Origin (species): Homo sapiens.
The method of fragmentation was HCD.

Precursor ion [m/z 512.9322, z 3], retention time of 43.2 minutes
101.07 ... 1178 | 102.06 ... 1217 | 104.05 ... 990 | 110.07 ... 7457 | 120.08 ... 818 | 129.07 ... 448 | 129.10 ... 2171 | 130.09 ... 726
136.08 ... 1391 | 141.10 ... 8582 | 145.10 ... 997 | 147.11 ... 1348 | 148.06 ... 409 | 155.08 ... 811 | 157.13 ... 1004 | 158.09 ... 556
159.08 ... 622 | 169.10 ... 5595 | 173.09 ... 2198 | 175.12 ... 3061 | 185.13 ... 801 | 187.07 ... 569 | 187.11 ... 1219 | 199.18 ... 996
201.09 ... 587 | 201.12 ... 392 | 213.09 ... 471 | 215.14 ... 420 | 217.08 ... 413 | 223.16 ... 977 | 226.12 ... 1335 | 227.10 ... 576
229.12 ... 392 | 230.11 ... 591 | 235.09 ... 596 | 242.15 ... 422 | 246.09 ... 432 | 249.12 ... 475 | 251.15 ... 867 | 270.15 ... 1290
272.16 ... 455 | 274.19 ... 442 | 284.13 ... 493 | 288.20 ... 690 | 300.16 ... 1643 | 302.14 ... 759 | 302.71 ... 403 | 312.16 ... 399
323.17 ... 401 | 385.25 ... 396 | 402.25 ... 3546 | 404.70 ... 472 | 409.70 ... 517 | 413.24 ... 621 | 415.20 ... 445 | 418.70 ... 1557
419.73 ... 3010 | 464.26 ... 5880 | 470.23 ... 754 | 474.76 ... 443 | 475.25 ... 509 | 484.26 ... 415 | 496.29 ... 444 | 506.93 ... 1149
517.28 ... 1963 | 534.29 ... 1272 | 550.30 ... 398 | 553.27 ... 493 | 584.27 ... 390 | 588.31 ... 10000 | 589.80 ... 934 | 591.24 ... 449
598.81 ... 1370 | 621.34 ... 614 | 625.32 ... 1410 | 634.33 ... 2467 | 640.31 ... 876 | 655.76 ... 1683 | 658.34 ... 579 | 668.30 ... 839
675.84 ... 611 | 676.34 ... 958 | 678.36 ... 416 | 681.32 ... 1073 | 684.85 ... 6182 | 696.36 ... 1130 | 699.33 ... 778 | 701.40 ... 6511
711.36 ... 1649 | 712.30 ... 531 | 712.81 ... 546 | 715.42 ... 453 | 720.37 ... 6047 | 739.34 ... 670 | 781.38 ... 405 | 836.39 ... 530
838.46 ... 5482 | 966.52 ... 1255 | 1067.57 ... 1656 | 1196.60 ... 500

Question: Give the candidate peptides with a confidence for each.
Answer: PATAETQHIADQVR
Probability: 99%
Runners-up: none

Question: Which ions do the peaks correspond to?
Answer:
* 101.07 = Imm-Q
* 102.06 = Imm-E
* 110.07 = Imm-H
* 141.10 = a(2)
* 145.10 = AT-28 internal
* 155.08 = AT-18 internal
* 157.13 = IA-28 internal
* 158.09 = y(1)-17
* 159.08 = AD-28 internal
* 169.10 = b(2)
* 173.09 = AT internal
* 175.12 = y(1)
* 185.13 = IA internal
* 187.07 = AD internal
* 201.09 = AE internal
* 223.16 = HI-28 internal
* 230.11 = TQ internal
* 242.15 = a(3)
* 251.15 = HI internal
* 270.15 = b(3)
* 274.19 = y(2)
* 284.13 = TAE-18 internal
* 300.16 = IAD internal
* 302.14 = TAE internal
* 323.17 = b(4)-18
* 402.25 = y(3)
* 409.70 = b(8)-18^2
* 418.70 = b(8)^2
* 419.73 = y(7)^2
* 470.23 = b(5)
* 474.76 = y(8)-18^2
* 475.25 = b(9)^2
* 506.93 = prec-18^3
* 517.28 = y(4)
* 534.29 = y(9)^2
* 553.27 = b(6)-18
* 588.31 = y(5)
* 589.80 = y(10)-18^2
* 598.81 = y(10)^2
* 625.32 = y(11)-18^2
* 634.33 = y(11)^2
* 675.84 = y(12)-18^2
* 676.34 = y(12)-17^2
* 681.32 = b(7)-18
* 684.85 = y(12)^2
* 699.33 = b(7)
* 701.40 = y(6)
* 711.36 = y(13)-18^2
* 720.37 = y(13)^2
* 836.39 = b(8)
* 838.46 = y(7)
* 966.52 = y(8)
* 1067.57 = y(9)
* 1196.60 = y(10)

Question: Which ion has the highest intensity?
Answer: The ion y(5) gives the peak at m/z 588.31; it corresponds to the last 5 residues (ADQVR), charge 1+.

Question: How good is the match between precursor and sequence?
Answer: The error is +3.6 ppm, given a calculated m/z of 512.9303.

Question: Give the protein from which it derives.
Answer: Cystatin-B (CSTB, P04080), residues 11 to 24.

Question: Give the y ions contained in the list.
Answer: y1, y2, y3, y4, y5, y6, y7, y8, y9, y10, y11, y12 and y13.